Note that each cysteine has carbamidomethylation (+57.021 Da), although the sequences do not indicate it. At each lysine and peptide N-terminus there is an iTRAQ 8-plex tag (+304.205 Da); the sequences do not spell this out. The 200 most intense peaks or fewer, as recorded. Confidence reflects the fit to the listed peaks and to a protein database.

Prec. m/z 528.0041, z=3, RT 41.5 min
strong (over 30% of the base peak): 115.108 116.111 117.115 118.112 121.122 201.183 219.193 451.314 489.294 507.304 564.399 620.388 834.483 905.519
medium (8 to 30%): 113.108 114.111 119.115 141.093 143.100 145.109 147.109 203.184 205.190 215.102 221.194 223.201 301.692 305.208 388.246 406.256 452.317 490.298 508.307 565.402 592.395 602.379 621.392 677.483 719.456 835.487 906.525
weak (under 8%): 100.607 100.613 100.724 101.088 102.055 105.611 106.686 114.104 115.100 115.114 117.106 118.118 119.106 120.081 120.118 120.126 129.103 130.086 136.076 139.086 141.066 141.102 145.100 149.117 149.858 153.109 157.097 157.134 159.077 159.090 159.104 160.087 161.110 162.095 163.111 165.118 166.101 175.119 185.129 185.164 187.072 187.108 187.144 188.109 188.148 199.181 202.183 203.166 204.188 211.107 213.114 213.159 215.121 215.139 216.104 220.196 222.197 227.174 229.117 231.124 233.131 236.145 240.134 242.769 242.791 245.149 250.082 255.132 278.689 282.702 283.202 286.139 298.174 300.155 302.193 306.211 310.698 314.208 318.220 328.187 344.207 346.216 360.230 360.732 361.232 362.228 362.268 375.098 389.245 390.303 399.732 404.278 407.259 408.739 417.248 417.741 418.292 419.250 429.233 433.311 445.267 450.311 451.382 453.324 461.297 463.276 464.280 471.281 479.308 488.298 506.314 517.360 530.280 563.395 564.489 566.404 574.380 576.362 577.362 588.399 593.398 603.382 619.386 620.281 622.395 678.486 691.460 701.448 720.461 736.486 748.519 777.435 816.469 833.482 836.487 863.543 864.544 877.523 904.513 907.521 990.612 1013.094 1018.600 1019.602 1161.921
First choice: TTLVDALLK
Confidence: 99%
Could also be: none in contention
Monoisotopic mass: 1580.9963 Da
Precursor error: -3.7 ppm
Share of listed intensity explained: 70%
Organism: Microcystis aeruginosa
Neutral mass: 1580.990 Da
Stretches of unproven order: none
Peaks accounted for:
m/z 451.314: y1
m/z 834.483: b5
m/z 620.388: b3
m/z 564.399: y2
m/z 116.111: reporter
m/z 905.519: b6
m/z 117.115: reporter
m/z 118.112: reporter
m/z 121.122: reporter
m/z 115.108: reporter
m/z 507.304: b2
m/z 489.294: b2-H2O
m/z 119.115: reporter
m/z 835.487: b5 iso1
m/z 113.108: reporter
m/z 215.102: internal VD
m/z 114.111: reporter
m/z 906.525: b6 iso1
m/z 406.256: b1
m/z 452.317: y1 iso1
m/z 719.456: b4
m/z 621.392: b3 iso1
m/z 602.379: b3-H2O
m/z 565.402: y2 iso1
m/z 305.208: intact tag
m/z 592.395: a3
m/z 490.298: b2-H2O iso1
m/z 508.307: b2 iso1
m/z 677.483: y3
m/z 199.181: internal LL-CO
m/z 159.077: internal DA-CO
m/z 187.072: internal DA
m/z 836.487: b5 iso2
m/z 328.187: internal LVD
m/z 603.382: b3-H2O iso1
m/z 907.521: b6 iso2
m/z 863.543: y5
m/z 282.702: y2^2
m/z 1018.600: b7
m/z 300.155: internal DAL
m/z 286.139: internal VDA
m/z 213.159: internal LV
m/z 720.461: b4 iso1
m/z 622.395: b3 iso2
m/z 187.144: internal TL-CO
m/z 1019.602: b7 iso1
m/z 816.469: b5-H2O
m/z 215.139: internal TL
m/z 566.404: y2 iso2
m/z 407.259: b1 iso1
m/z 429.233: internal TLVD
m/z 877.523: a6
m/z 748.519: y4
m/z 120.118: reporter
m/z 216.104: internal VD iso1
m/z 593.398: a3 iso1
m/z 479.308: a2
m/z 185.164: internal LV-CO
m/z 227.174: internal LL
m/z 453.324: y1 iso2
m/z 678.486: y3 iso1
m/z 701.448: b4-H2O
m/z 118.118: reporter
m/z 187.108: internal VD-CO
m/z 115.114: reporter
m/z 119.106: reporter
m/z 864.544: y5 iso1
m/z 691.460: a4
m/z 306.211: intact tag iso1
m/z 117.106: reporter
m/z 990.612: a7
m/z 314.208: internal TLV
m/z 283.202: y2^2 iso1
m/z 114.104: reporter

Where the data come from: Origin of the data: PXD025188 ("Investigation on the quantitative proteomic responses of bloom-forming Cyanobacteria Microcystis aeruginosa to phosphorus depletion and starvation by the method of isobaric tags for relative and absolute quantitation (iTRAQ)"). Sample: Microcystis aeruginosa. Cells ground in liquid nitrogen, TCA/acetone precipitation, SDT lysis, FASP trypsin digestion, 8-plex iTRAQ labelling, pooled, SCX fractionation into 15 fractions, C18 nanoLC-MS/MS (60 min) on Q Exactive, positive mode, top-10 HCD. The sample: strain: FACHB-905; material: cells; medium: BG-11 with varied phosphorus; time: 7 days; mixed conditions: phosphorus 5.4 mg/L (2 replicates), 0.054 mg/L (3 replicates), 0 mg/L (3 replicates); fraction: SCX fraction 6. Digestion protease: trypsin. Fragmentation: HCD; instrument: Q Exactive HF.